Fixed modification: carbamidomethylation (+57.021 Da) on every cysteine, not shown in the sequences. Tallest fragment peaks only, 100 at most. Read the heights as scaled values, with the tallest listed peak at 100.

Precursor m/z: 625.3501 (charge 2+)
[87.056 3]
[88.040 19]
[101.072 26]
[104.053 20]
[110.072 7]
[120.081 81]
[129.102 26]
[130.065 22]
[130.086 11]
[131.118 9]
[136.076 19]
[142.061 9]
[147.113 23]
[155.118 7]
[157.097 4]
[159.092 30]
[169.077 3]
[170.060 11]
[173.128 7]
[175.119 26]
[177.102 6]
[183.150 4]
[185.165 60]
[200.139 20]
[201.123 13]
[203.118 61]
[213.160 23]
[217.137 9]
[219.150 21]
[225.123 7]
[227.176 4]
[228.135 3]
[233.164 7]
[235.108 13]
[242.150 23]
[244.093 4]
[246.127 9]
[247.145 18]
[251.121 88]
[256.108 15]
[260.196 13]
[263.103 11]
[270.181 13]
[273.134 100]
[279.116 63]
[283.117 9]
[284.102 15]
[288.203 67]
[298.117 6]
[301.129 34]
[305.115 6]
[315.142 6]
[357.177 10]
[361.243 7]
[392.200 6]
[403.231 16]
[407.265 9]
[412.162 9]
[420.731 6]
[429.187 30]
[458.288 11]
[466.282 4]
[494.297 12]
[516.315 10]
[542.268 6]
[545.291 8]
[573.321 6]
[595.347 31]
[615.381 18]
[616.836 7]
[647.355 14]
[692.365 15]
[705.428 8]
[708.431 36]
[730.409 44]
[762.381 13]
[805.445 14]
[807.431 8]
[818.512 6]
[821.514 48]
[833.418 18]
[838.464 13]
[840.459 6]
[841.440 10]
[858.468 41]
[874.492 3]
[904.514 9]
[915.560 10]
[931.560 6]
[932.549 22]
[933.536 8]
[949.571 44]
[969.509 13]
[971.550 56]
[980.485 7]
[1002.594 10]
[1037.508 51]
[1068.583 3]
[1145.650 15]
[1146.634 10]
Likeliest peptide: NWQLITSFLK
Est. probability: 0.99
Not ruled out: none found
PTMs: none | Formula: C60H92N14O15 | Calculated monoisotopic mass: 1248.6867 Da | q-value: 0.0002 | Protein: Aminopeptidase (PSYICH_LOCUS12343, A0A9P0GDV7) | Location: 585-594 | Species: Psylliodes chrysocephalus
Interpreted peaks: 87.056: a1+; 101.072: immonium Q; 120.081: immonium F; 129.102: y1-H2O+; 130.086: y1-NH3+; 147.113: y1+; 159.092: immonium W; 260.196: y2+; 273.134: a2+; 283.117: b2-H2O+; 284.102: b2-NH3+; 301.129: b2+; 407.265: y3+; 412.162: b3-NH3+; 429.187: b3+; 466.282: y8-H2O++; 494.297: y4+; 542.268: b4+; 595.347: y5+; 616.836: precursor-NH3++; 708.431: y6+; 821.514: y7+; 931.560: y8-H2O+; 932.549: y8-NH3+; 949.571: y8+

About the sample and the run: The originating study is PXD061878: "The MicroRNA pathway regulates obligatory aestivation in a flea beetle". Organism(s): Psylliodes chrysocephalus. Conditions of this sample: material: whole body, adult females (pool of 4). The enzyme used for digestion was trypsin. The mass spectrometer used was Q Exactive, with HCD as the fragmentation method.